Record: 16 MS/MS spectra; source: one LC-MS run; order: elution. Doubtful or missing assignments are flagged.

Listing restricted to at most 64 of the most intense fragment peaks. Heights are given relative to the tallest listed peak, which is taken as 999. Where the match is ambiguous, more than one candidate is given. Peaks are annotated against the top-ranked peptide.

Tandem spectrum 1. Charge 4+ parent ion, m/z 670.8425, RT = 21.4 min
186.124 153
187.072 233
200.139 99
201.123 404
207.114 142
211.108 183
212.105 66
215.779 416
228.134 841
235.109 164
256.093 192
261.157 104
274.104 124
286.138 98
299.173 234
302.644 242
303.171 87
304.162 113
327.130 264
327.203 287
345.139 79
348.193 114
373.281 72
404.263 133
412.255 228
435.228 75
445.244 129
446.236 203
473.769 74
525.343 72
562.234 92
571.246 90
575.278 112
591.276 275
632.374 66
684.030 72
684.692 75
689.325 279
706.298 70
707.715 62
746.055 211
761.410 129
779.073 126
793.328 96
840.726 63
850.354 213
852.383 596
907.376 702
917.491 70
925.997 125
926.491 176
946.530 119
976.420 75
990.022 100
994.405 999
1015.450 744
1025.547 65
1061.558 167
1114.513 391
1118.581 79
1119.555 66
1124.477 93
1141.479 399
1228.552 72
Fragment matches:
404.263  y3 +TKR
632.374  y5 +ID
761.410  y6 +E
946.530  y8 +GK
473.769  y8^2
1061.558  y9 +D
925.997  y16^2
990.022  y17^2 +Q
1025.547  y18^2 +A
684.030  y18^3
707.715  y19^3 +A
1118.581  y20^2 +D
746.055  y20^3
779.073  y21^3 +V
187.072  b2 +DA
274.104  b3 +S
345.139  b4 +A
917.491  y16-17^2
256.093  b3-18
327.130  b4-18
926.491  y16^2+i
Call: DASAVDAAQNARPHTLDGKEIDTKR via the M+1 peak
Posterior probability: 0.99

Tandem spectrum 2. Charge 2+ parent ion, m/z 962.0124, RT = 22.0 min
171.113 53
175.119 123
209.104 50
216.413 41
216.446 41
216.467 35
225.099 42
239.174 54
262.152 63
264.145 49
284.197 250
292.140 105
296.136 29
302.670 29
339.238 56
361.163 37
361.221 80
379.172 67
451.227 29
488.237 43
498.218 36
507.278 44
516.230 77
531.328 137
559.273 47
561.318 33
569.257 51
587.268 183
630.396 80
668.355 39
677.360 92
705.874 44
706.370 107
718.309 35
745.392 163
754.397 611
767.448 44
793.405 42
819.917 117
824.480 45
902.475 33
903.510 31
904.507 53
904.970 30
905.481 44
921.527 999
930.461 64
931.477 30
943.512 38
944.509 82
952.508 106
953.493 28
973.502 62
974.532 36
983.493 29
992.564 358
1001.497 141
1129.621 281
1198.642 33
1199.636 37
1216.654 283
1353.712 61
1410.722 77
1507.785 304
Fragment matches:
175.119  y1 +R
262.152  y2 +S
361.221  y3 +V
531.328  y5 +GI
630.396  y6 +V
767.448  y7 +H
824.480  y8 +G
921.527  y9 +P
992.564  y10 +A
1129.621  y11 +H
1216.654  y12 +S
1353.712  y13 +H
677.360  y13^2
1410.722  y14 +G
705.874  y14^2
1507.785  y15 +P
754.397  y15^2
819.917  y16^2 +M
904.970  y18^2 +GI
171.113  b2 +IG
284.197  b3 +I
706.370  b7
793.405  b8 +S
930.461  b9 +H
1001.497  b10 +A
903.510  y9-18
904.507  y9-17
1198.642  y12-18
1199.636  y12-17
668.355  y13-18^2
745.392  y15-18^2
983.493  b10-18
973.502  a10
952.508  parent-18^2
209.104  int HA
225.099  int HS
292.140  int PGH
296.136  int SHA
379.172  int PGHS
516.230  int PGHSH
561.318  int PGHVGI
587.268  int PGHSHA
Call: IGIMPGHSHAPGHVGIVSR via the M+1 peak
Posterior probability: 0.99

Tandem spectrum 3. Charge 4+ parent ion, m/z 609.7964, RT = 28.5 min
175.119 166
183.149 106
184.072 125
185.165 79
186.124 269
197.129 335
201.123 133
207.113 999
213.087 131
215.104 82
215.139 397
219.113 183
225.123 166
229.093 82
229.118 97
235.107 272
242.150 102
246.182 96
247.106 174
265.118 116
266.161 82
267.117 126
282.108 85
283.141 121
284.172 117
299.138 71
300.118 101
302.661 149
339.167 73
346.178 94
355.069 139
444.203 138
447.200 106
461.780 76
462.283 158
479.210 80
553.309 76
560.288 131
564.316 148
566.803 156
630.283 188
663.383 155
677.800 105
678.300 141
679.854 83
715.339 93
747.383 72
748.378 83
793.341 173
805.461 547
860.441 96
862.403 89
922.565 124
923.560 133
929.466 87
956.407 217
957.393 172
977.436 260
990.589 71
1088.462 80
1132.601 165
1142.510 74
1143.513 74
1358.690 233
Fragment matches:
175.119  y1 +R
564.316  y4 +EFI
663.383  y5 +V
1132.601  y9
566.803  y9^2
1358.690  y11 +PE
679.854  y11^2
748.378  y12^2 +H
929.466  y15^2 +AQY
235.107  b2 +SF
207.113  a2
Call: SFANGTAQYHPEPEDKVEFIR via the M+1 peak
Posterior probability: 0.80
Next best: SFAN(deam)GTAQYHPEPEDKVEFIR (0.10)

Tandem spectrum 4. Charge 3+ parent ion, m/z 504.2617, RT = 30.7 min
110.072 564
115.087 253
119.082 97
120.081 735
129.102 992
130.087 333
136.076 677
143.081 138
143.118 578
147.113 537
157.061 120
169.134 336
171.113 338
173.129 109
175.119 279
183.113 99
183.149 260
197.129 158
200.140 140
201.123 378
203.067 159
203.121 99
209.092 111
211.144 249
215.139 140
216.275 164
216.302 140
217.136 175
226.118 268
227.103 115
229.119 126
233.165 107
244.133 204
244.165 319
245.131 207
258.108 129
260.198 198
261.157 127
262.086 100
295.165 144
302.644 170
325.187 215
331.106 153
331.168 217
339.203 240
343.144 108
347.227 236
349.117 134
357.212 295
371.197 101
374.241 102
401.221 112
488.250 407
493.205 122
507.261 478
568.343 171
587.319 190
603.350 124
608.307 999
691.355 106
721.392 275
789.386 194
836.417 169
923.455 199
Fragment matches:
147.113  y1 +K
260.198  y2 +I
347.227  y3 +S
507.261  y4 +C(cam)
608.307  y5 +T
721.392  y6 +L
836.417  y7 +D
923.455  y8 +S
244.133  b2 +DK
357.212  b3 +L
488.250  b4 +M
587.319  b5 +V
789.386  b7 +SD
129.102  y1-18
130.087  y1-17
245.131  y4-18^2
226.118  b2-18
227.103  b2-17
339.203  b3-18
331.106  int TC(cam)S-18
349.117  int TC(cam)S
Call: DKLMVSDLTC(cam)SIK via the M+1 peak
Posterior probability: 0.99

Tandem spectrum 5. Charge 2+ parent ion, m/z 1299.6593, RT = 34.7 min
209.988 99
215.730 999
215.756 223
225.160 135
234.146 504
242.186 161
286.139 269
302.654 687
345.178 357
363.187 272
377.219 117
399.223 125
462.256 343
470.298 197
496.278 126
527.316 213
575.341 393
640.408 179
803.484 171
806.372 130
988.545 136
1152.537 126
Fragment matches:
234.146  y2 +SK
363.187  y3 +E
462.256  y4 +V
575.341  y5 +L
242.186  b2 +LK
470.298  b4 +LD
527.316  b5 +G
640.408  b6 +L
988.545  b9 +YQG
345.178  y3-18
225.160  b2-17
286.139  int LDG
399.223  int LDGL
Call: LKLDGLYQGQTEVNGENYLVESK via the M+1 peak
Posterior probability: 0.90

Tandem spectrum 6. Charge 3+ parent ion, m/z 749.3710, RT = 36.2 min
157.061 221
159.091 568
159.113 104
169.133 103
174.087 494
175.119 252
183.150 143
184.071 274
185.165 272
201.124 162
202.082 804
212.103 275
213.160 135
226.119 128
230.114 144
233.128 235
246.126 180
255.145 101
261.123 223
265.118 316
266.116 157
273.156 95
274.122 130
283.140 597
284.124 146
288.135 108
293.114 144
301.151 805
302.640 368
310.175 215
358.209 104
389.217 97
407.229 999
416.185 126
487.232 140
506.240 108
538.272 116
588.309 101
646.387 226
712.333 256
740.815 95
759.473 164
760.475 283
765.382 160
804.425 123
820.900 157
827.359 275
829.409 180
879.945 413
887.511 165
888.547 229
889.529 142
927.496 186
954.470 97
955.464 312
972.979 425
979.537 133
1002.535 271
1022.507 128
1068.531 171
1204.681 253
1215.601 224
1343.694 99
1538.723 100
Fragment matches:
310.175  y2 +YK
407.229  y3 +P
538.272  y4 +M
712.333  y6 +SS
827.359  y7 +D
955.464  y8 +K
1068.531  y9 +L
1215.601  y10 +F
1343.694  y11 +K
765.382  y13^2 +AD
829.409  y14^2 +Q
879.945  y15^2 +T
972.979  y16^2 +W
1022.507  y17^2 +V
202.082  b2 +NS
301.151  b3 +V
487.232  b4 +W
389.217  y3-18
261.123  y4-17^2
820.900  y14-17^2
184.071  b2-18
283.140  b3-18
284.124  b3-17
174.087  a2
273.156  a3
212.103  int TQ-18
230.114  int TQ
288.135  int WT
159.091  imm(W)
Call: NSVWTQADKFLKDSSMPYK via the M+1 peak
Posterior probability: 0.99

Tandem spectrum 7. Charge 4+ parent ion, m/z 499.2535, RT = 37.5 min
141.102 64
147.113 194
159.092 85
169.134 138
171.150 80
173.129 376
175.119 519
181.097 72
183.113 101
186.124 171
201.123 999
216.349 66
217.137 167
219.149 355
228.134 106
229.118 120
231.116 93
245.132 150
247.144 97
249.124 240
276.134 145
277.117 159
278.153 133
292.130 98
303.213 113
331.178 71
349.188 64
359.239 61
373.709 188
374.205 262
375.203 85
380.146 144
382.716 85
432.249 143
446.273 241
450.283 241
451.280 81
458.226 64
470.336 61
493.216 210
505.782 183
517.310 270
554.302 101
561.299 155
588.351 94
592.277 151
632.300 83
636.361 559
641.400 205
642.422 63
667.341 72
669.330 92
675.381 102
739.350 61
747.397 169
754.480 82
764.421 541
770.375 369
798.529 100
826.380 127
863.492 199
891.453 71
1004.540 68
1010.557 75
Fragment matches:
175.119  y1 +R
303.213  y2 +K
450.283  y3 +F
636.361  y4 +W
764.421  y5 +Q
382.716  y5^2
863.492  y6 +V
432.249  y6^2
1010.557  y7 +F
505.782  y7^2
186.124  b2 +GK
349.188  b3 +Y
592.277  b5 +QD
747.397  y5-17
374.205  y5-17^2
561.299  y8-18^2
331.178  b3-18
375.203  int FVQ
159.092  imm(W)
Call: GKYQDNFEFVQWFKR via the M+2 peak
Posterior probability: 0.98

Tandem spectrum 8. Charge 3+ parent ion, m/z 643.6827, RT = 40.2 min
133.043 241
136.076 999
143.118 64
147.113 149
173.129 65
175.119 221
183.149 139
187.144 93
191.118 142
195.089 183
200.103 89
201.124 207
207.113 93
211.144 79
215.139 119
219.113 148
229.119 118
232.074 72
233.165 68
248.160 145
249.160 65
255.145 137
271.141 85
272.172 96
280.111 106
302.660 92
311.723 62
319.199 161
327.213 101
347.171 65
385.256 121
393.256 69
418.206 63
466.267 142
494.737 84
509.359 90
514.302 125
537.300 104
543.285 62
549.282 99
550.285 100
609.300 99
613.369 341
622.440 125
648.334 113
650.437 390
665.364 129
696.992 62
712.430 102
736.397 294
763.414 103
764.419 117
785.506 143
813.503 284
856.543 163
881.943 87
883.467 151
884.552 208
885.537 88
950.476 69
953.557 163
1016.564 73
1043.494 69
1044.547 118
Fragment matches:
147.113  y1 +K
248.160  y2 +T
319.199  y3 +A
466.267  y4 +F
537.300  y5 +A
665.364  y6 +Q
736.397  y7 +A
883.467  y8 +F
1043.494  y9 +C(cam)
327.213  b3 +IGR
650.437  b6 +PIL
813.503  b7 +Y
884.552  b8 +A
1044.547  b9 +C(cam)
648.334  y6-17
881.943  b16-18^2
143.118  a2
622.440  a6
785.506  a7
856.543  a8
1016.564  a9
183.149  int PI-28
191.118  int FA-28
200.103  int AQ
211.144  int PI
219.113  int FA
232.074  int AC(cam)
271.141  int AQA
347.171  int FAQ
418.206  int FAQA
133.043  imm(C(cam))
136.076  imm(Y)
Call: IGRPILYAC(cam)FAQAFATK via the M+2 peak
Posterior probability: 0.99

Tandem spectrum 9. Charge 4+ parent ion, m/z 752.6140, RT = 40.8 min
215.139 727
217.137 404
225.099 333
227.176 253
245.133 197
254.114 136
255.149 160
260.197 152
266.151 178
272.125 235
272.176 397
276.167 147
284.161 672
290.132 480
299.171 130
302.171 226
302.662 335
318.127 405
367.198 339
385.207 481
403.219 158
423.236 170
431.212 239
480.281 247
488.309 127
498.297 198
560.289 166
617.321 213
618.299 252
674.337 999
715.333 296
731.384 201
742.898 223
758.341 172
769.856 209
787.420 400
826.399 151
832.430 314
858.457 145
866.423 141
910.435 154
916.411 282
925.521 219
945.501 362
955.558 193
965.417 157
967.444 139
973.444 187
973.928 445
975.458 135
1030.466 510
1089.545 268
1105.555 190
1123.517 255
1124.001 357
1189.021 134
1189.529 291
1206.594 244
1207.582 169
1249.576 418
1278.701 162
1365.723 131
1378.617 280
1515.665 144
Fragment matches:
276.167  y2 +TR
423.236  y3 +F
560.289  y4 +H
617.321  y5 +G
674.337  y6 +G
787.420  y7 +L
858.457  y8 +A
1089.545  y11 +GSS
1249.576  y12 +C(cam)
1378.617  y13 +E
1515.665  y14 +H
758.341  y14^2
916.411  y17^2 +TNT
973.928  y18^2 +D
1030.466  y19^2 +I
1189.021  y21^2 +MW
215.139  b2 +LT
302.171  b3 +S
403.219  b4 +T
965.417  y18-17^2
284.161  b3-18
385.207  b4-18
498.297  b5-18
217.137  int IM-28
227.176  int II
245.133  int IM
290.132  int MW-28
299.171  int ALGG
318.127  int MW
431.212  int IMW
1189.529  y21^2+i
Call: LTSTIIMWIDTNTHEC(cam)GSSALGGHFTR via the M+2 peak
Posterior probability: 0.99

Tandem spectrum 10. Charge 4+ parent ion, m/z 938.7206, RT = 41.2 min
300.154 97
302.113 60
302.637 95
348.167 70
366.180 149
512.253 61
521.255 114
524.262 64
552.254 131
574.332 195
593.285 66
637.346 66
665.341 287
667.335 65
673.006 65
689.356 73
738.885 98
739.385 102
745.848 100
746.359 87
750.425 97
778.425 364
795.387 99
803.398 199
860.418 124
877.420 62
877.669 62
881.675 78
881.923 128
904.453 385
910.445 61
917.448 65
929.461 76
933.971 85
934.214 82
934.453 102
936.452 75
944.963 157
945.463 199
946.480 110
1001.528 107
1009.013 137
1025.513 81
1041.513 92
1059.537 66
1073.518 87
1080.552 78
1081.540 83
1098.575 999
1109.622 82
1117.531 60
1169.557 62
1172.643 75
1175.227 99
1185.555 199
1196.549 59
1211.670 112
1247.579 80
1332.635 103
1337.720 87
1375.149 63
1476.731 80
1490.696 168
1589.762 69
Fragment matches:
574.332  y5
689.356  y6 +D
803.398  y7 +N
904.453  y8 +T
1041.513  y9 +H
521.255  y9^2
1185.555  y11 +SG
593.285  y11^2
1332.635  y12 +F
1490.696  y14 +SA
745.848  y14^2
1589.762  y15 +V
795.387  y15^2
944.963  y18^2 +GEL
1009.013  y19^2 +K
673.006  y19^3
1073.518  y20^2 +E
1196.549  y22^2 +DM
1175.227  y33^3
881.675  y33^4
1172.643  b12
512.253  y9-18^2
936.452  y18-17^2
933.971  parent-17^4
300.154  int GEL
881.923  y33^4+i
934.214  parent-17^4+i
945.463  y18^2+i
Call: LLSSSGDKTLGLWDMEKGELVSAFSGHTNDVNSVR via the M+2 peak
Posterior probability: 0.90

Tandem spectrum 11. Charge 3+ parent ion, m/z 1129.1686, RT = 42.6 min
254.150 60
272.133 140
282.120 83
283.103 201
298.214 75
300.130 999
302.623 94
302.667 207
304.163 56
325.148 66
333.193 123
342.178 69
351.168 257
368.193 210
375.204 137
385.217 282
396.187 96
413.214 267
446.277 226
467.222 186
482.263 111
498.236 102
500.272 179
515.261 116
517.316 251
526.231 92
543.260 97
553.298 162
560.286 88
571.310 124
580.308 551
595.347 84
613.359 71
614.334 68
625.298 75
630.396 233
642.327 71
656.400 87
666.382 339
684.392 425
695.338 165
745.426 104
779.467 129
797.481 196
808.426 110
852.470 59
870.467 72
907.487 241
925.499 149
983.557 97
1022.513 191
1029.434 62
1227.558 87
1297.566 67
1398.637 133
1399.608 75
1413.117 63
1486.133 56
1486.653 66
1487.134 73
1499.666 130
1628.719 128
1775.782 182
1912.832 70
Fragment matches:
304.163  y2 +ER
467.222  y3 +Y
580.308  y4 +I
695.338  y5 +D
808.426  y6 +L
907.487  y7 +V
1022.513  y8 +D
1297.566  y10 +C(cam)D
1398.637  y11 +T
1499.666  y12 +T
1628.719  y13 +E
1775.782  y14 +F
1912.832  y15 +H
1486.133  y25^2
300.130  b3 +ANN
413.214  b4 +I
560.286  b5 +F
282.120  b3-18
283.103  b3-17
396.187  b4-17
543.260  b5-17
642.327  b6-17
272.133  a3
385.217  a4
342.178  int NNI
375.204  int NIF
Call: ANNIFVSSSYDATTHFETTC(cam)DDVLDIYER via the M+2 peak
Posterior probability: 0.99

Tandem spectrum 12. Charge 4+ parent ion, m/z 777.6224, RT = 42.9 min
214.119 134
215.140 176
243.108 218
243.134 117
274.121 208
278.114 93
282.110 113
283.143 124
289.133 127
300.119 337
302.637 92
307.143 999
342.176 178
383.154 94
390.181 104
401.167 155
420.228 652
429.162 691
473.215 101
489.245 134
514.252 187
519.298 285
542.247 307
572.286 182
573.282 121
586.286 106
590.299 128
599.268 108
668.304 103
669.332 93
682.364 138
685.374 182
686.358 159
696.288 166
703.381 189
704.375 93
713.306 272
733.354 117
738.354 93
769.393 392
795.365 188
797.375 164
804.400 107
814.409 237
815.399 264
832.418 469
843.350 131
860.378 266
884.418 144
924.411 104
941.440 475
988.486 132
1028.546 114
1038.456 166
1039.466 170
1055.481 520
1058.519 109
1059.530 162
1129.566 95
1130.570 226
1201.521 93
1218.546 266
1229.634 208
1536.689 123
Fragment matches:
307.143  y2 +C(cam)K
420.228  y3 +I
519.298  y4 +V
682.364  y5 +Y
769.393  y6 +S
884.418  y7 +D
941.440  y8 +G
1055.481  y9 +N
1218.546  y10 +Y
1536.689  y13 +GNF
1039.466  y18^2
214.119  b2 +VN
342.176  b3 +Q
489.245  b4 +F
590.299  b5 +T
703.381  b6 +L
832.418  b7 +E
1028.546  b9 +PV
289.133  y2-18
924.411  y8-17
1038.456  y9-17
1201.521  y10-17
572.286  b5-18
685.374  b6-18
686.358  b6-17
814.409  b7-18
815.399  b7-17
215.140  int TL
243.108  int NQ
243.134  int LE
274.121  int IC(cam)
278.114  int YN
282.110  int PSD-18
300.119  int PSD
429.162  int PSDE
542.247  int PSDEI
599.268  int PSDEIG
Call: VNQFTLEPVPSDEIGNFYNGDSYVIC(cam)K via the M+2 peak
Posterior probability: 0.99

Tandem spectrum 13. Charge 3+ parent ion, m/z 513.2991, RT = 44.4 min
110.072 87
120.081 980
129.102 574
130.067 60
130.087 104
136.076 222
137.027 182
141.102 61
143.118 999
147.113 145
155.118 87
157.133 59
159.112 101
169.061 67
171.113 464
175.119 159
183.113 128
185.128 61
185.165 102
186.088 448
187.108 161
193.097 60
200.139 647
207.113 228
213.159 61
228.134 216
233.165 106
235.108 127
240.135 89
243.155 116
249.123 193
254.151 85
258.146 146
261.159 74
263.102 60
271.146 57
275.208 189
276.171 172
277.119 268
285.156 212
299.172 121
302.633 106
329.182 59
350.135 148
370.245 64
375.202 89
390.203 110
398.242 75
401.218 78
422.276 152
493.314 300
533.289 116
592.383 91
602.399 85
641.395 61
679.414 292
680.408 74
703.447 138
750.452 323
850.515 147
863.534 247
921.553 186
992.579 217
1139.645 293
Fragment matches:
147.113  y1 +K
275.208  y2 +K
422.276  y3 +F
493.314  y4 +A
592.383  y5 +V
679.414  y6 +S
750.452  y7 +A
863.534  y8 +L
992.579  y9 +E
1139.645  y10 +F
171.113  b2 +VA
285.156  b3 +N
398.242  b4 +I
129.102  y1-18
130.087  y1-17
143.118  a2
370.245  a4
157.133  int LA-28
159.112  int SV-28
185.128  int LA
186.088  int AN
187.108  int SV
200.139  int NI-28
228.134  int NI
233.165  int IF-28
240.135  int ASV-18
249.123  int FE-28
258.146  int ASV
261.159  int IF
276.171  int FK
277.119  int FE
299.172  int ANI
329.182  int ASVA
375.202  int NIF
390.203  int IFE
120.081  imm(F)
Call: VANIFELASVAFKK via the M+1 peak
Posterior probability: 0.99

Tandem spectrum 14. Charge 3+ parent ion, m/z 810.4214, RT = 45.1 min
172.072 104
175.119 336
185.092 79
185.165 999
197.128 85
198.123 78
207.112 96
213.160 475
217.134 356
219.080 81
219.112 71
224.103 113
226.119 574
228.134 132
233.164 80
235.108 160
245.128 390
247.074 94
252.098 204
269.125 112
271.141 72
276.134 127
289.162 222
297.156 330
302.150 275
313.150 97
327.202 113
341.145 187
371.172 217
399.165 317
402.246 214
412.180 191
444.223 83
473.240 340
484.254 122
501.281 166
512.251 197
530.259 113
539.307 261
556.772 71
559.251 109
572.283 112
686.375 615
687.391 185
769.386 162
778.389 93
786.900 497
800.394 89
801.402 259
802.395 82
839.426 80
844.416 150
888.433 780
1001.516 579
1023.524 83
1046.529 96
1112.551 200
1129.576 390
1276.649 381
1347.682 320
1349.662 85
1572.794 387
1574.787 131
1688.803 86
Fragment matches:
175.119  y1 +R
289.162  y2 +N
402.246  y3 +L
539.307  y4 +H
686.375  y5 +F
801.402  y6 +D
888.433  y7 +S
1001.516  y8 +L
1129.576  y9 +Q
1276.649  y10 +F
1347.682  y11 +A
1572.794  y13 +PQ
786.900  y13^2
844.416  y14^2 +D
213.160  b2 +VL
327.202  b3 +N
1112.551  y9-17
556.772  y9-17^2
778.389  y13-17^2
839.426  b8-17
185.165  a2
172.072  int NG
198.123  int PQ-28
217.134  int PF-28
219.112  int AF
226.119  int PQ
228.134  int LN
245.128  int PF
269.125  int NGP
276.134  int FQ
297.156  int PQA
302.150  int GPF
341.145  int DPQ
412.180  int DPQA
444.223  int PQAF
473.240  int PFID
572.283  int PQAFQ
Call: VLNGPFIDPQAFQLSDFHLNR via the M+1 peak
Posterior probability: 0.98

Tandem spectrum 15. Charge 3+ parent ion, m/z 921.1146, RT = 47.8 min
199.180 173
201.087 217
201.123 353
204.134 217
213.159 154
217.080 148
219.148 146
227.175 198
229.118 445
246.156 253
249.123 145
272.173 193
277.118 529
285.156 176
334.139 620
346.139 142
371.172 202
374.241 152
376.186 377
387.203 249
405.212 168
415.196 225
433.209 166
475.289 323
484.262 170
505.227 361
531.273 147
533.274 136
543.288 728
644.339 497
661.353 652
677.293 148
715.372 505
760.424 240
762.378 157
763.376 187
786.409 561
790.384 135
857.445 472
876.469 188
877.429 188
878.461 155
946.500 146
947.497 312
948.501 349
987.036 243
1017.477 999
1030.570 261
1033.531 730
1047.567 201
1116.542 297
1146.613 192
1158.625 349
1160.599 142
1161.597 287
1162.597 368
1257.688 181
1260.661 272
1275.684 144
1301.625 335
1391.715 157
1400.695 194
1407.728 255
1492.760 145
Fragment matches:
246.156  y2 +AR
543.288  y5 +PAE
644.339  y6 +T
715.372  y7 +A
786.409  y8 +A
857.445  y9 +A
1017.477  y10 +C(cam)
1116.542  y11 +V
1301.625  y13 +GQ
1400.695  y14 +V
229.118  b2 +DL
376.186  b3 +F
505.227  b4 +E
201.123  a2
285.156  int VGQ
371.172  int PSW
387.203  int SWI
Call: DLFEVDGTPSWIVGQVC(cam)AAATPAEAR via the M+1 peak
Posterior probability: 0.99

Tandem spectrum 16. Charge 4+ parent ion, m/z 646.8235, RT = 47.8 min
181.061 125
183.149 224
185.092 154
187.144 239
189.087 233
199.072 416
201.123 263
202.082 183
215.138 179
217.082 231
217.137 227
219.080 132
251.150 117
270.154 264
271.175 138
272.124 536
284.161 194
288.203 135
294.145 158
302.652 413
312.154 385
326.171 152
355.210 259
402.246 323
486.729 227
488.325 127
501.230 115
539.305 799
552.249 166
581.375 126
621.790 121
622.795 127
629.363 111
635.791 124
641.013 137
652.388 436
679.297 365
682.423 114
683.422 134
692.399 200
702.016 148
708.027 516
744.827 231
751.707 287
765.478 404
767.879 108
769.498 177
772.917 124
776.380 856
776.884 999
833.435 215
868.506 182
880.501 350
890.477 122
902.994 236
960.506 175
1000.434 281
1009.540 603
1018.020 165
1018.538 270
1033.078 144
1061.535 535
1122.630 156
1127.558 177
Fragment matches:
288.203  y2 +IR
402.246  y3 +N
539.305  y4 +H
270.154  y4^2
652.388  y5 +L
765.478  y6 +L
880.501  y7 +D
1009.540  y8 +E
1122.630  y9 +I
772.917  y12^2 +REH
902.994  y14^2 +FI
960.506  y15^2 +D
1018.020  y16^2 +D
1061.535  y17^2 +S
708.027  y17^3
751.707  y18^3 +M
217.082  b2 +ES
271.175  y2-17
199.072  b2-18
312.154  b3-18
189.087  a2
201.123  int SI
219.080  int MS
251.150  int HI
Call: ESIMSDDFIREHIEDLLHNIR via the M+2 peak
Posterior probability: 0.99

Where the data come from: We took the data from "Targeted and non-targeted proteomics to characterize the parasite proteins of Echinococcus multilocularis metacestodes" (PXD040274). Organism: Echinococcus multilocularis. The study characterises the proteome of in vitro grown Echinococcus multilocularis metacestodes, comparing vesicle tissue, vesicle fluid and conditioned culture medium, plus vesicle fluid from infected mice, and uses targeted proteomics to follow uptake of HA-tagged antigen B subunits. Sample conditions: material: metacestode vesicle tissue; method: nanoLC C18, Q Exactive, data-dependent label-free. Protease used: trypsin. Fragmentation mode: HCD.